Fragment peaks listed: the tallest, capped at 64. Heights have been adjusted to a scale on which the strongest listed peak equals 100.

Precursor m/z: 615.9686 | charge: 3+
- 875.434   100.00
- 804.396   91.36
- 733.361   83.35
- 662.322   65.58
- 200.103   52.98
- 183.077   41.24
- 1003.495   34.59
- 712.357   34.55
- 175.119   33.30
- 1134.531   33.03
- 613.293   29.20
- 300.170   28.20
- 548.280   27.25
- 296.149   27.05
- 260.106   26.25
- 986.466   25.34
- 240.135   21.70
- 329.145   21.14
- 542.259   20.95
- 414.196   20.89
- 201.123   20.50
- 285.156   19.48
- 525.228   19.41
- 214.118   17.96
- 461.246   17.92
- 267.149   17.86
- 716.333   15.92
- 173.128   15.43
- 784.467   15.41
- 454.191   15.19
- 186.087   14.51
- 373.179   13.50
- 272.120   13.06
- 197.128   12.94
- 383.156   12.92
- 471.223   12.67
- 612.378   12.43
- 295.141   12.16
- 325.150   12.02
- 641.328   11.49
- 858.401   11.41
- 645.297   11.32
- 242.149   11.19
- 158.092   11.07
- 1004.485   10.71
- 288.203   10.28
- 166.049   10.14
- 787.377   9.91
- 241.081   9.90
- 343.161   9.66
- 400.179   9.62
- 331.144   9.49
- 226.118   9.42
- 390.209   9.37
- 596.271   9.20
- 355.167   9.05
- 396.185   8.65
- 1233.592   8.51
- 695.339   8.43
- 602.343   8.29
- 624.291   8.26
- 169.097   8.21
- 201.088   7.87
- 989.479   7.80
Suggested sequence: AQEAAAAVMQAAANSAQSR
Certainty: very high, 99%
Modified residues: none
Molecular formula: C73H124N26O28S
Calculated monoisotopic mass: 1844.8799 Da
Matched intensity: 75%
Backbone bonds with an ion: 16 of 18
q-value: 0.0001
Observed mass: 1844.884 Da
Residues whose order the peaks leave open: A1-Q2, Q17-S18
Labelled peaks: y1 +R = 175.119; y3 +QS = 390.209; y4 +A = 461.246; y5 +S = 548.280; y6 +N = 662.322; y7 +A = 733.361; y8 +A = 804.396; y9 +A = 875.434; y10 +Q = 1003.495; y11 +M = 1134.531; y12 +V = 1233.592; b2 +AQ = 200.103; b3 +E = 329.145; b4 +A = 400.179; b5 +A = 471.223; b6 +A = 542.259; b7 +A = 613.293; b8 +V = 712.357; y1-NH3 = 158.092; y3-NH3 = 373.179; y6-NH3 = 645.297; y7-NH3 = 716.333; y8-NH3 = 787.377; y9-NH3 = 858.401; y10-NH3 = 986.466; b2-NH3 = 183.077; b4-NH3 = 383.156; b5-NH3 = 454.191; b6-NH3 = 525.228; b7-NH3 = 596.271; b8-NH3 = 695.339; internal-AN = 186.087; internal-EA = 201.088; internal-AAA = 214.118; internal-AAV = 242.149; internal-MQ = 260.106; internal-AAAA = 285.156; internal-MQA = 331.144; internal-EAAA = 343.161

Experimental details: This sample is of Homo sapiens origin. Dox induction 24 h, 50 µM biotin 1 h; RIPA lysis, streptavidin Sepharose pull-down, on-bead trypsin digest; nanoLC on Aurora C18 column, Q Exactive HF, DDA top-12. Experimental condition: material: cells; extract: streptavidin pull-down of biotinylated proteins. Enzymatic digestion was performed using trypsin. The mass spectrometer used for acquisition was Q Exactive HF. The software merged each recognised isotope cluster into one peak at charge 1.